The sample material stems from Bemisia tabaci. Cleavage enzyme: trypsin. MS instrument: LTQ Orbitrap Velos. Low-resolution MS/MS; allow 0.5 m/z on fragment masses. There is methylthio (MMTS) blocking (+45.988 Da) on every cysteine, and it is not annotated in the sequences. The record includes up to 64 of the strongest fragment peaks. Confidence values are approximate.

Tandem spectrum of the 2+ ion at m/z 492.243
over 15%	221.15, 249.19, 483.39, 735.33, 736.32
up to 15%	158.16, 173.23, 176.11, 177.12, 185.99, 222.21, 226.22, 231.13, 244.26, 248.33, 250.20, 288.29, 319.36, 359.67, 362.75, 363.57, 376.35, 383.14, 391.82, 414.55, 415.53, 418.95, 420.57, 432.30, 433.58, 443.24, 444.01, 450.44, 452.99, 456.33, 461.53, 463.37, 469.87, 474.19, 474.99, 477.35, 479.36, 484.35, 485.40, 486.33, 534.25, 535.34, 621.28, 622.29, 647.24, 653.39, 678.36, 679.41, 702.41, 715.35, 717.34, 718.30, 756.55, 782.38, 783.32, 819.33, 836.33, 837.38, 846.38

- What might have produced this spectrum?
  FTGGSGSAATK
Confidence: firm
Next best: -

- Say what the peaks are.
  248.33 y2 +TK, 534.25 y6, 621.28 y7 +S, 678.36 y8 +G, 735.33 y9 +G, 836.33 y10 +T, 418.95 y10^2, 249.19 b2 +FT, 717.34 y9-18, 288.29 b3-18, 432.30 b5-18, 221.15 a2, 483.39 precursor-18^2, 535.34 y6 M+1, 622.29 y7 M+1, 679.41 y8 M+1

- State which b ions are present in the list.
  b2.